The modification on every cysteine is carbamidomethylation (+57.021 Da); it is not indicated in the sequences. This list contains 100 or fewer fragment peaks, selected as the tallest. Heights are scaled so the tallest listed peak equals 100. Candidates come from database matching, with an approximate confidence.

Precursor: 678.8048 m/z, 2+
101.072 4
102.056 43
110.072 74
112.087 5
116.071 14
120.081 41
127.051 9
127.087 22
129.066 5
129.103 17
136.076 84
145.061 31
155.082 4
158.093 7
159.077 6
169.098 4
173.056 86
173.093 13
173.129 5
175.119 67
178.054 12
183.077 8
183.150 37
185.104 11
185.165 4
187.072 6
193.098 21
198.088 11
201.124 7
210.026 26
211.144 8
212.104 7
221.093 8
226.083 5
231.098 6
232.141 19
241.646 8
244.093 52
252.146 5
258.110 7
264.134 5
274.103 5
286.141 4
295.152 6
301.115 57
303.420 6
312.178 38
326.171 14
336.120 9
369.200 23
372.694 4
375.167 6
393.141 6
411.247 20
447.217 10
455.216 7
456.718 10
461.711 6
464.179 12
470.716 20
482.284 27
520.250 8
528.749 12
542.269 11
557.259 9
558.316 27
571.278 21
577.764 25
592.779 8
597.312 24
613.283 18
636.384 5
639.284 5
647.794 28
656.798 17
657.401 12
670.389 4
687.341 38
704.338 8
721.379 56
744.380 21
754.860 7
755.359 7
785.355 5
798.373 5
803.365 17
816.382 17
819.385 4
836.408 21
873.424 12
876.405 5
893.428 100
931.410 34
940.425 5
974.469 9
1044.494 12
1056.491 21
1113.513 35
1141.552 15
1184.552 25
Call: [+43.0058]-EAGYGDYFVHR (good)
PTMs: carbamylation on the N-terminus
Elemental formula: C61H81N17O19
Calculated monoisotopic mass: 1355.5895 Da
Precursor error: +4.1 ppm
Intensity explained: 56%
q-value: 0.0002
Protein match: Peptidase M24 (NITINOP_1087, A0A0S4KSD3)
Taxon: Candidatus Nitrospira
Assigned peaks: 101.072 internal AG-CO, 102.056 imm. E, 110.072 imm. H, 112.087 imm. R-NH3, 120.081 imm. F, 129.066 internal AG, 136.076 imm. Y, 145.061 a(1), 158.093 y(1)-NH3, 173.056 b(1), 175.119 y(1), 193.098 internal GY-CO, 221.093 internal GY, 226.083 b(2)-H2O, 244.093 b(2), 295.152 y(2)-NH3, 301.115 b(3), 312.178 y(2), 336.120 internal YGD, 393.141 internal GYGD, 411.247 y(3), 447.217 y(7) 2+, 464.179 b(4), 528.749 y(8) 2+, 557.259 y(9) 2+, 558.316 y(4), 592.779 y(10) 2+, 721.379 y(5), 819.385 y(6)-NH3, 836.408 y(6), 876.405 y(7)-NH3, 893.428 y(7), 1056.491 y(8), 1113.513 y(9), 1184.552 y(10)

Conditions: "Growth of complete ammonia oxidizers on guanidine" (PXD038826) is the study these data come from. The sample analysed here came from Candidatus Nitrospira inopinata. The proteins underwent trypsin digestion. The spectra come from Q Exactive HF, and fragmentation was by HCD.